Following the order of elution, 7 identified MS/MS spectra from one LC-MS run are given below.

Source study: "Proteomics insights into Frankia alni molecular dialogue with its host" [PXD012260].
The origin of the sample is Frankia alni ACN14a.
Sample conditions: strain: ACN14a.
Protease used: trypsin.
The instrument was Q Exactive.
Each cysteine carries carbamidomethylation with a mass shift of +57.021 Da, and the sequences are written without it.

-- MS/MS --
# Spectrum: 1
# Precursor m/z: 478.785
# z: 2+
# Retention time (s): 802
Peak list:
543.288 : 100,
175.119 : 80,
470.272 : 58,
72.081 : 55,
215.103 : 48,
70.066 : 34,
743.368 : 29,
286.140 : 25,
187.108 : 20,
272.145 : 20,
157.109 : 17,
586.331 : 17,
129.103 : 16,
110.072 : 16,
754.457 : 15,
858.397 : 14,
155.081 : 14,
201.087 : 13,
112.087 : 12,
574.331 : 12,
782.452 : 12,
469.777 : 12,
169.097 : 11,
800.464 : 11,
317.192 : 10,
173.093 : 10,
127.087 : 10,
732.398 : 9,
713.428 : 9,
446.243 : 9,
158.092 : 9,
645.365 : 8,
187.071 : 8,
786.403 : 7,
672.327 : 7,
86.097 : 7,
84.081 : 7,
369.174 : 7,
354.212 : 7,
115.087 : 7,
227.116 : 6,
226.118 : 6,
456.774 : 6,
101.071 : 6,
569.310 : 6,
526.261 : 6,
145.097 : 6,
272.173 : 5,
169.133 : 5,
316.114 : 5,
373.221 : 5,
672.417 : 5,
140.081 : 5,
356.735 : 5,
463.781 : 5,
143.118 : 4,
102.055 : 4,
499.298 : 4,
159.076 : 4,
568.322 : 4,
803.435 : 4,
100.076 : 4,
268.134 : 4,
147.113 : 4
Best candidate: RQTLSPVR [0.99]
Mods: none; Molecular formula: C40H73N15O12; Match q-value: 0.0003; Order taken from the database: Q2-L4, P6-V7
Assignments: 175.119 (y1+); 800.464 (y7+); 499.298 (b4+); 586.331 (b5+); 782.452 (b7+); 157.109 (y1-H2O+); 158.092 (y1-NH3+); 354.212 (y3-NH3+); 568.322 (b5-H2O+); 569.310 (b5-NH3+); 754.457 (a7+); 469.777 (parent-H2O++); 470.272 (parent-NH3++); 70.066 (imm P); 72.081 (imm V); 86.097 (imm L/I); 101.071 (imm Q); 112.087 (imm R-NH3)
Another precursor seems to contribute: VDAEPEAAR [z=2] - 215.103 (b2+); 286.140 (b3+); 317.192 (y3+); 543.288 (y5+); 672.327 (y6+); 743.368 (y7+); 858.397 (y8+)

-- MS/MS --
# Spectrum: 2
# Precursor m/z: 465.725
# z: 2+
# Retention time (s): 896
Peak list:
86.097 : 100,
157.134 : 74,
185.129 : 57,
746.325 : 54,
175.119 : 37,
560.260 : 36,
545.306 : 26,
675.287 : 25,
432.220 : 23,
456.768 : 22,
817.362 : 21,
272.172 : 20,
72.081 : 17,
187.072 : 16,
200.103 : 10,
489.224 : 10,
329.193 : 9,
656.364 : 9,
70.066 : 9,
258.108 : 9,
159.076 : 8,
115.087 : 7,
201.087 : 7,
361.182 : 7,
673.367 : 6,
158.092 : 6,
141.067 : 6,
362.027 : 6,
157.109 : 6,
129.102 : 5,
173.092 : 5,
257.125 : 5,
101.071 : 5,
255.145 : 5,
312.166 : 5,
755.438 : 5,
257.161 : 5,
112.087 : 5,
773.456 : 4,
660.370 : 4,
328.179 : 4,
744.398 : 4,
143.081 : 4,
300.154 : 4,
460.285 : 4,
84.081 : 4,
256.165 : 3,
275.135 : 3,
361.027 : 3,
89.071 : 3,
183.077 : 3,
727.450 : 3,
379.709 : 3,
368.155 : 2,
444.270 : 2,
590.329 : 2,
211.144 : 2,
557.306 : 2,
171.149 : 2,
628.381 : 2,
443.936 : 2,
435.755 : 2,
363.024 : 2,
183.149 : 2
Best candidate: LAADACGPR [0.99]
Mods: only the fixed ones; Molecular formula: C37H63N13O13S; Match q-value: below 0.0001; Order taken from the database: none
Assignments: 175.119 (y1+); 272.172 (y2+); 329.193 (y3+); 489.224 (y4+); 560.260 (y5+); 675.287 (y6+); 746.325 (y7+); 817.362 (y8+); 185.129 (b2+); 256.165 (b3+); 157.109 (y1-H2O+); 158.092 (y1-NH3+); 255.145 (y2-NH3+); 312.166 (y3-NH3+); 157.134 (a2+); 115.087 (int. AA-CO); 143.081 (int. AA); 159.076 (int. AD-CO); 187.072 (int. AD); 258.108 (int. AAD); 70.066 (imm P); 86.097 (imm L/I); 112.087 (imm R-NH3)

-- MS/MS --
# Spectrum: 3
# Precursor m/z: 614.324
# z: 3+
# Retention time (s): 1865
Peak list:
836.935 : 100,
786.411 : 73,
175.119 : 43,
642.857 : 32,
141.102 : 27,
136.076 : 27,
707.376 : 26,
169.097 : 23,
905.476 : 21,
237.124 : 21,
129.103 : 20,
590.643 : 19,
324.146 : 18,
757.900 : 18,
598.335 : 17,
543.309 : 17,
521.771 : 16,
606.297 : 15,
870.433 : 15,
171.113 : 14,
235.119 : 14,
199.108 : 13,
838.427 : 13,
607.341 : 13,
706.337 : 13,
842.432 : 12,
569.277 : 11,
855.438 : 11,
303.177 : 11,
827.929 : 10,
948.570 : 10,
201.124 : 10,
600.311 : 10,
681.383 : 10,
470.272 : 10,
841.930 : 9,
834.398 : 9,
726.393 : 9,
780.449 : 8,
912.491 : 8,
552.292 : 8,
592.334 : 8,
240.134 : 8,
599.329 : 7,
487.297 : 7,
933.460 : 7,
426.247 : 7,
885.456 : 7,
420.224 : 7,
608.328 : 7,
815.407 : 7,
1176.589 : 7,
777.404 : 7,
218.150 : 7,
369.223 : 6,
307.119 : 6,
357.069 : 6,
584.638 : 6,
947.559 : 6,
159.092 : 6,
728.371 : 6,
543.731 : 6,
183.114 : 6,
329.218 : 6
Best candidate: APTGTEAQGVAIEGRLDR [0.99]
Mods: none; Molecular formula: C76H129N25O28; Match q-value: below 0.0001; Order taken from the database: G9-D17
Assignments: 175.119 (y1+); 543.309 (y10++); 607.341 (y11++); 642.857 (y12++); 707.376 (y13++); 757.900 (y14++); 786.411 (y15++); 836.935 (y16++); 885.456 (y17++); 590.643 (y17+++); 169.097 (b2+); 599.329 (y5-NH3+); 728.371 (y6-NH3+); 912.491 (y8-NH3+); 777.404 (y15-H2O++); 827.929 (y16-H2O++); 141.102 (a2+); 171.113 (int. VA); 199.108 (int. PT)

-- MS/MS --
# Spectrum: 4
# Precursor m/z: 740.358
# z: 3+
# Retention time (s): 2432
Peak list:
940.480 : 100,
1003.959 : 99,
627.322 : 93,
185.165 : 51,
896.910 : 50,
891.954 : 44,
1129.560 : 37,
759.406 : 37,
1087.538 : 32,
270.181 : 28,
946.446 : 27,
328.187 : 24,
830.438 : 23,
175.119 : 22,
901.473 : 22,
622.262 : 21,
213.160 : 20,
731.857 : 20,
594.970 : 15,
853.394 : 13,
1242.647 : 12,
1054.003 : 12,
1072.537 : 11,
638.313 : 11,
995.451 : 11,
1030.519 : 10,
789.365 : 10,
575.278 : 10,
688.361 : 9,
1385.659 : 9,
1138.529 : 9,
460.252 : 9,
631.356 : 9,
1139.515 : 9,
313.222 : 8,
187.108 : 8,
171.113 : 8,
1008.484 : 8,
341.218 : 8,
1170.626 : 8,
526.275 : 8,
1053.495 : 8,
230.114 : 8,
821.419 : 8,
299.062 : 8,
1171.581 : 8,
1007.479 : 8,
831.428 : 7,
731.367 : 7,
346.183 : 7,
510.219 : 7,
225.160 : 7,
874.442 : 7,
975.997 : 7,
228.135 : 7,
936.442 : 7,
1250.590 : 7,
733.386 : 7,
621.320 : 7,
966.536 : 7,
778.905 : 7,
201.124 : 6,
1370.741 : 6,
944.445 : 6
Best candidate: LVDVSQDVIVREEDCGTER [0.99]
Mods: only the fixed ones; Molecular formula: C90H151N27O36S; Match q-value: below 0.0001; Order taken from the database: V8-D14, C15-E18
Assignments: 175.119 (y1+); 622.262 (y5+); 731.857 (y12++); 789.365 (y13++); 853.394 (y14++); 896.910 (y15++); 946.446 (y16++); 1003.959 (y17++); 1053.495 (y18++); 213.160 (b2+); 328.187 (b3+); 995.451 (y17-NH3++); 733.386 (b13-NH3++); 185.165 (a2+); 1054.003 (y18++ M+1)
Another precursor seems to contribute: LGVAPPEADKIGPTDGATAIGGGR [z=3] - 171.113 (b2+); 270.181 (b3+); 341.218 (b4+); 346.183 (y4+); 631.356 (y7+); 759.406 (y9+); 874.442 (y10+); 1072.537 (y12+); 1129.560 (y13+); 1242.647 (y14+); 1370.741 (y15+)

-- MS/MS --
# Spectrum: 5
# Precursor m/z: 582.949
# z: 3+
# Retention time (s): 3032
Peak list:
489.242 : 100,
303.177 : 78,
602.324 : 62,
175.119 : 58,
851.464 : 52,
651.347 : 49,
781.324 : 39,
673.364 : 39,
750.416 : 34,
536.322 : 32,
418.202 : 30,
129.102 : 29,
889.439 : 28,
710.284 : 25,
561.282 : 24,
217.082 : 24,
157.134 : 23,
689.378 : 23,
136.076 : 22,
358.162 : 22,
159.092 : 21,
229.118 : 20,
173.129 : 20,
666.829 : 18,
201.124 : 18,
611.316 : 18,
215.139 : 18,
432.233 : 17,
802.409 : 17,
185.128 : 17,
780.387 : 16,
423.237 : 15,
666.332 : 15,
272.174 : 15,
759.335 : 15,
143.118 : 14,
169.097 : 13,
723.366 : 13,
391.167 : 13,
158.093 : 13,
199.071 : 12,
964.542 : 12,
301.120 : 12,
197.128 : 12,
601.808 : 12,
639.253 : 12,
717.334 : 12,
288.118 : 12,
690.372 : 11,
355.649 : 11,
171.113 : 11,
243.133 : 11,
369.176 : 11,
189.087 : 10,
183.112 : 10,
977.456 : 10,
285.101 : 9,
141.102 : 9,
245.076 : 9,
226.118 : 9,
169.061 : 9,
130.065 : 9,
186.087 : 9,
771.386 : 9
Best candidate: LDEICAGVSEAIADGAR [0.99]
Mods: only the fixed ones; Molecular formula: C71H119N21O28S; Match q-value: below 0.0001; Order taken from the database: L1-D2, I4-G7, G15-A16
Assignments: 175.119 (y1+); 303.177 (y3+); 418.202 (y4+); 489.242 (y5+); 602.324 (y6+); 673.364 (y7+); 802.409 (y8+); 889.439 (y9+); 229.118 (b2+); 358.162 (b3+); 759.335 (b7+); 158.093 (y1-NH3+); 201.124 (a2+); 288.118 (int. SEA)
Another precursor seems to contribute: M[Oxidation]HGPAEAALTVDLFTR [z=3] - 285.101 (b2+); 423.237 (y3+); 536.322 (y4+); 639.253 (b6+); 651.347 (y5+); 750.416 (y6+); 851.464 (y7+); 964.542 (y8+)

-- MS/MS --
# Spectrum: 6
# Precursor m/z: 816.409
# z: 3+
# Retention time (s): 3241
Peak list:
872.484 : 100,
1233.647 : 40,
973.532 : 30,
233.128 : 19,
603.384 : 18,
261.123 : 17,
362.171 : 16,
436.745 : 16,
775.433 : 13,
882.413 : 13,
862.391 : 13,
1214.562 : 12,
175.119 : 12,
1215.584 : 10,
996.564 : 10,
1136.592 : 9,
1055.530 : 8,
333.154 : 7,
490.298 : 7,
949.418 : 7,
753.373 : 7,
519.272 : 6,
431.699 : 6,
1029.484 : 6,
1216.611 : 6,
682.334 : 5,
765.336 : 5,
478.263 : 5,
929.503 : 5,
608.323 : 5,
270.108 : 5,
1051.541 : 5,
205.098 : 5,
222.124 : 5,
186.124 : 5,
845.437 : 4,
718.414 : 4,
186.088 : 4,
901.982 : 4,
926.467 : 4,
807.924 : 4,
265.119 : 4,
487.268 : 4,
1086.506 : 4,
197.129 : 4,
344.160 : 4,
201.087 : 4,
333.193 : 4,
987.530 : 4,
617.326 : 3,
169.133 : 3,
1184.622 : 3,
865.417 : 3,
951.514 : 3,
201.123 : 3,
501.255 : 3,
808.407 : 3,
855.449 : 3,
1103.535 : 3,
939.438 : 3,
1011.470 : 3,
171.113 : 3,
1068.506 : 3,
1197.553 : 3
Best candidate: FGKWYAEFGQPYTPGDITLTR [0.99]
Mods: none; Molecular formula: C116H163N27O32; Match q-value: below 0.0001; Order taken from the database: F1-G2, T18-T20
Assignments: 175.119 (y1+); 490.298 (y4+); 603.384 (y5+); 718.414 (y6+); 775.433 (y7+); 872.484 (y8+); 436.745 (y8++); 973.532 (y9+); 487.268 (y9++); 1136.592 (y10+); 1233.647 (y11+); 617.326 (y11++); 205.098 (b2+); 333.193 (b3+); 519.272 (b4+); 682.334 (b5+); 753.373 (b6+); 882.413 (b7+); 1029.484 (b8+); 1086.506 (b9+); 1214.562 (b10+); 186.124 (y3-H2O++); 478.263 (y9-H2O++); 1216.611 (y11-NH3+); 608.323 (y11-H2O++); 1011.470 (b8-H2O+); 186.088 (int. GQ); 201.087 (int. AE); 233.128 (int. PY-CO); 261.123 (int. PY); 265.119 (int. YT); 270.108 (int. PGD); 333.154 (int. FGQ); 344.160 (int. PYT-H2O); 362.171 (int. PYT)

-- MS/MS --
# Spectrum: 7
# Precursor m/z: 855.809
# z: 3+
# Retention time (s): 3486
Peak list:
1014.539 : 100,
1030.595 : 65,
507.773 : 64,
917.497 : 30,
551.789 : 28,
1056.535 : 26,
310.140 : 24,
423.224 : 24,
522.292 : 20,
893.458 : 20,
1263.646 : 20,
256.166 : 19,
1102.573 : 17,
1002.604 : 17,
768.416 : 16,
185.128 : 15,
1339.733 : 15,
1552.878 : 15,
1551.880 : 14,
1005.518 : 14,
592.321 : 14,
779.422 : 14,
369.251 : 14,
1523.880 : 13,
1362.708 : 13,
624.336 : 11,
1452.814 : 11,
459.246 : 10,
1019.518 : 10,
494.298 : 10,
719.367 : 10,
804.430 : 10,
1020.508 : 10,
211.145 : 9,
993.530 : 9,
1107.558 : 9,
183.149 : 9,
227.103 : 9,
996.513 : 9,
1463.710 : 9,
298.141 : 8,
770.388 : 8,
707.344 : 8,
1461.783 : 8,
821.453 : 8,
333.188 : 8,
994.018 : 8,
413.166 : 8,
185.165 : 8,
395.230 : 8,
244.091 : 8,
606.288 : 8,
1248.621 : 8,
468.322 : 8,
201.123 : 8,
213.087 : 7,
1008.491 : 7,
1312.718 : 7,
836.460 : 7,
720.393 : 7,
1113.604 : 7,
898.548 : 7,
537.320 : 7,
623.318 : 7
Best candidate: LIREYELLPPDLVPPIDQFAAR [0.90]
Mods: none; Molecular formula: C120H189N29O33; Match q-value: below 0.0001; Order taken from the database: L1-E6, P9-D11, P15-I16, Q18-R22
Assignments: 592.321 (y5+); 707.344 (y6+); 459.246 (y8++); 1014.539 (y9+); 507.773 (y9++); 1113.604 (y10+); 768.416 (y14++); 804.430 (b6+); 1030.595 (b8+); 1339.733 (b11+); 1452.814 (b12+); 1551.880 (b13+); 1002.604 (a8+); 1523.880 (a13+); 310.140 (int. PPD); 423.224 (int. LPPD); 522.292 (int. PPDLV); 1552.878 (b13+ M+1)